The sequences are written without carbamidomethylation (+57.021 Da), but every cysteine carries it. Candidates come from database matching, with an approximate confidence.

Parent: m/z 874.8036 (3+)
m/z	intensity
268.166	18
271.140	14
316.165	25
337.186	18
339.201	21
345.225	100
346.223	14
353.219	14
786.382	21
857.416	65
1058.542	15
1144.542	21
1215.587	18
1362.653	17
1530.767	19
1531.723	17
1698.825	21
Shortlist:
1) SVVALAAAAGIPAPAFASSLAYYDGLR, 90%
Molecular formula: C121H188N30O35 | Calculated mass: 2621.3853 Da | Precursor mass error: +1.4 ppm | Intensity explained: 86% | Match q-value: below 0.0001 | Precursor neutral mass: 2621.389 Da | Residues whose order the peaks leave open: S1-I11, P12-A13, P14-A15, S18-L20, Y22-D24, G25-R27
Peaks accounted for: 268.166: b3-H2O | 271.140: int AAAG | 316.165: int PAF | 337.186: int PAPA | 339.201: b4-H2O | 345.225: y3 | 786.382: y6 | 857.416: y7 | 1144.542: y10 | 1215.587: y11 | 1362.653: y12 | 1530.767: y14 | 1698.825: y16

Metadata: The material is from Microbacterium sp. LEw-1055. The sample: strain: Viu22. Cleavage enzyme: trypsin. The peptides were measured on Q Exactive HF.